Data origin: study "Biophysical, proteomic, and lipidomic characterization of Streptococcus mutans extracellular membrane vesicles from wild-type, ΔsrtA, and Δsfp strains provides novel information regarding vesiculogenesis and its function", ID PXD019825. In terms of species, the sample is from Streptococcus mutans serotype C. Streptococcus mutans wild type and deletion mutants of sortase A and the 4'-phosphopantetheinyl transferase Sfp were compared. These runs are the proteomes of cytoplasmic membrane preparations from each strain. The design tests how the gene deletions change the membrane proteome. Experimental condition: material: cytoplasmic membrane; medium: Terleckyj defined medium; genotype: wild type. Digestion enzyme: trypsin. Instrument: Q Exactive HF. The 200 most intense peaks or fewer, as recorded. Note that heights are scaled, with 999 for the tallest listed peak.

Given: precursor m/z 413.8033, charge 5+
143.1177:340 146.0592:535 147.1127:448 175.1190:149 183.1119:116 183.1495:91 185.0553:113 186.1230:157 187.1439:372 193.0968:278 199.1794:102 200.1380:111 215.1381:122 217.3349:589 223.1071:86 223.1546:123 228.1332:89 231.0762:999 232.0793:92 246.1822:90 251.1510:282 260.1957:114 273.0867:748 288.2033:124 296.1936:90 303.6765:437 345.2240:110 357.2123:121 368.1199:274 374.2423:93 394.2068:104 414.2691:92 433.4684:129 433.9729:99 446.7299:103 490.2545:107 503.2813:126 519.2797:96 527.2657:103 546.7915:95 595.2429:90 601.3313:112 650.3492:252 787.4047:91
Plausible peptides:
* NGYDDHINVHLHFEQVK [probable, 90%]
Theoretical neutral mass: 2063.9813 Da
Bond coverage: 7 of 16
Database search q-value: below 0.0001
Protein match: ATP-cone domain-containing protein (IGS65_003270, A0AAX1K463)
Measured neutral mass: 2063.980 Da
Marked peaks:
147.11 → y1
246.18 → y2
357.21 → y3-NH3
374.24 → y3
394.21 → y6 2+
503.28 → y4
519.28 → y8 2+
650.35 → y5
787.40 → y6